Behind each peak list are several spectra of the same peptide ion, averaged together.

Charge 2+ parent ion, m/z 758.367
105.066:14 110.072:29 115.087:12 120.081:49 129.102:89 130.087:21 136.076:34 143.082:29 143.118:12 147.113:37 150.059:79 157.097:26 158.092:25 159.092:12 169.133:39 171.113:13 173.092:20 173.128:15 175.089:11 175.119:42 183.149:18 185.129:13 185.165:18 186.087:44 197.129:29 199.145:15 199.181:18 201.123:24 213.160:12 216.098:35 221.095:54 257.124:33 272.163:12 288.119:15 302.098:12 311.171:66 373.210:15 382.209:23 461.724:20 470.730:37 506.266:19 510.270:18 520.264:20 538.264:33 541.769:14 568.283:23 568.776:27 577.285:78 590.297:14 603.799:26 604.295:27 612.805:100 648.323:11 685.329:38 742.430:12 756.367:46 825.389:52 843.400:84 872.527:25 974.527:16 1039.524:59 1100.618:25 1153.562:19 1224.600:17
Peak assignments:
ion	m/z
y1 +M	150.059
y2 +A	221.095
b2 +AT	173.092
b3 +D	288.119
b5 +LH	538.264
b6 +F	685.329
b7 +A	756.367
b8 +S	843.400
b9^2+ +P	470.730
b10 +V	1039.524
b10^2+	520.264
b11 +N	1153.562
b11^2+	577.285
b12 +A	1224.600
b12^2+	612.805
b13^2+ +A	648.323
b8-18	825.389
b9-18^2+	461.724
b11-18^2+	568.283
b11-17^2+	568.776
b12-18^2+	603.799
b12-17^2+	604.295
a5	510.270
int(AA-28)	115.087
int(AA)	143.082
int(NA-28)	158.092
int(PV-28)	169.133
int(NA)	186.087
int(PV)	197.129
int(NAA)	257.124
int(PVN)	311.171
int(PVNA)	382.209
imm(H)	110.072
imm(F)	120.081
Peptide: ATDLHFASPVNAAAM (99%)
Mods: none
Elemental formula: C66H102N18O21S
Matched intensity: 67%
Protein: Isochorismate synthase MenF (menF, P38051)
Organism: Escherichia coli
Residues the ladder does not order: A1-T2, L4-H5

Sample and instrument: The biological source of the sample is Escherichia coli. MS2 fragmentation method: HCD.